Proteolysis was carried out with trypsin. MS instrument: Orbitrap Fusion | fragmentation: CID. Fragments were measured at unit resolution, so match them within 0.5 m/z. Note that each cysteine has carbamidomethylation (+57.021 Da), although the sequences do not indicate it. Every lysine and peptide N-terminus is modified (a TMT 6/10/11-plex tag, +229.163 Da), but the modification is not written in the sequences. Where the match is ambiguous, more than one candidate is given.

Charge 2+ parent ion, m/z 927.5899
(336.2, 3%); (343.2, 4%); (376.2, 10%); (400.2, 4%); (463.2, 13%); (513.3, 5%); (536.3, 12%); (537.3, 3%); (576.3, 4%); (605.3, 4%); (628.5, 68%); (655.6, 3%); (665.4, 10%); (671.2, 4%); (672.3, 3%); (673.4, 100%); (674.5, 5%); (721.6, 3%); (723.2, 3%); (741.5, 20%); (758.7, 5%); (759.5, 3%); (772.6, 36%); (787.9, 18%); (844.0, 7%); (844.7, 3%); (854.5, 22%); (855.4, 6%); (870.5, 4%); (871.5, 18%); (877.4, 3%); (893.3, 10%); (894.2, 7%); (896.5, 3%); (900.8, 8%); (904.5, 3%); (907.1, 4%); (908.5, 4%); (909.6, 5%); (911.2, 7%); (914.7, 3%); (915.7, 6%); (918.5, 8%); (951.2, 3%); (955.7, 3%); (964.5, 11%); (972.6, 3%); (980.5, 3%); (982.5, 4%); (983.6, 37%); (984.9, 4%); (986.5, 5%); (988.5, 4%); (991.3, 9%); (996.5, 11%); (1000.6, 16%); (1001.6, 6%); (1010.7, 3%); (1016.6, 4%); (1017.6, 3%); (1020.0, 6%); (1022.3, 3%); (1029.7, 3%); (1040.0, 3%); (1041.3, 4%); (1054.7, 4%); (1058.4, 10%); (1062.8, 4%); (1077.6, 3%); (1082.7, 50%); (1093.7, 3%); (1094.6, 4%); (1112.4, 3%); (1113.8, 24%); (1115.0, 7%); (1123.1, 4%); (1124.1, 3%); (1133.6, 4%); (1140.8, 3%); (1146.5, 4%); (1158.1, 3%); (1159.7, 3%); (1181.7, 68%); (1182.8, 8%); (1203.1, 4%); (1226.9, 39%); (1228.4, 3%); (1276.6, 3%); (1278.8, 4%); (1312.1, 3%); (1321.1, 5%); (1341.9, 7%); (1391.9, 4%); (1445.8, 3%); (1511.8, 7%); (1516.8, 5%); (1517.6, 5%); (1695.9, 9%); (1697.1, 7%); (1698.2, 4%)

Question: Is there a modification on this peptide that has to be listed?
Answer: No, none to report.

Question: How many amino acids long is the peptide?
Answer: 13 amino acid residues.

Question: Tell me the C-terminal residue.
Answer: It is lysine (K).

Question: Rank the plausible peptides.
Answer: LGLDILEVVPISK [near certain, 99%]

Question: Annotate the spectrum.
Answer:
  673.4 y4
  628.5 b4
  1181.7 b9
  1082.7 b8
  1226.9 y9
  983.6 b7
  772.6 y5
  1113.8 y8
  854.5 b6
  741.5 b5
  871.5 y6
  1000.6 y7
  463.2 y2
  376.2 y1
  918.5 precursor-18(2+)
  1182.8 b9 iso1
  1341.9 y10
  1001.6 y7 iso1
  855.4 b6 iso1
  674.5 y4 iso1
  513.3 b3
  1278.8 b10
  1391.9 b11
  343.2 b1
  1054.7 a8
  576.3 y3

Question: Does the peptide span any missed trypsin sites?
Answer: None were missed.